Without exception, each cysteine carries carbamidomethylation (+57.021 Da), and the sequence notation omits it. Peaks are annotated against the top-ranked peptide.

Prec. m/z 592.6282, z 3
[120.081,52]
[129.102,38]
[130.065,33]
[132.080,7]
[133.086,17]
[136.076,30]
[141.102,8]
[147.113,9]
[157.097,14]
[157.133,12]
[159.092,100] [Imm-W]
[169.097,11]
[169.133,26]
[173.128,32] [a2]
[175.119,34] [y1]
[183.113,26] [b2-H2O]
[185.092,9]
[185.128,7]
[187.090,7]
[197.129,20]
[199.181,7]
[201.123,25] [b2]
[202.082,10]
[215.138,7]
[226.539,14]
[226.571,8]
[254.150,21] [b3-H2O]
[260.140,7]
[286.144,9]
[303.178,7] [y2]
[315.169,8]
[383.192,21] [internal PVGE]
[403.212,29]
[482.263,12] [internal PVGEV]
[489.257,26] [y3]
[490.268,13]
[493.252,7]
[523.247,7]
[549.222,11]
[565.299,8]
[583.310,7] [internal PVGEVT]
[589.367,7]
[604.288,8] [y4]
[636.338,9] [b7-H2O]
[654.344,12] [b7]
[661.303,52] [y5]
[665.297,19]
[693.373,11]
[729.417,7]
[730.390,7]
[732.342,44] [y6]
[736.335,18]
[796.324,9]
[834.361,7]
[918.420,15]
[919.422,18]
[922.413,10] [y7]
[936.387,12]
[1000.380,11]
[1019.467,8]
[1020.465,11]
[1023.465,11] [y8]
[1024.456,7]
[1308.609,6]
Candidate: LSAPVGEVTW[Trp->Kynurenin]AGDWQR [favoured]
Neutral mass: 1774.863 Da

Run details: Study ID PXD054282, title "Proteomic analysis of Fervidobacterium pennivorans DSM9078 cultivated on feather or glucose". Taxon: Fervidobacterium pennivorans DSM 9078. Sample details: strain: DSM 9078; genome: CP003260. Peptides were generated by digestion with trypsin. The mass spectrometer used for acquisition was Orbitrap Exploris 480.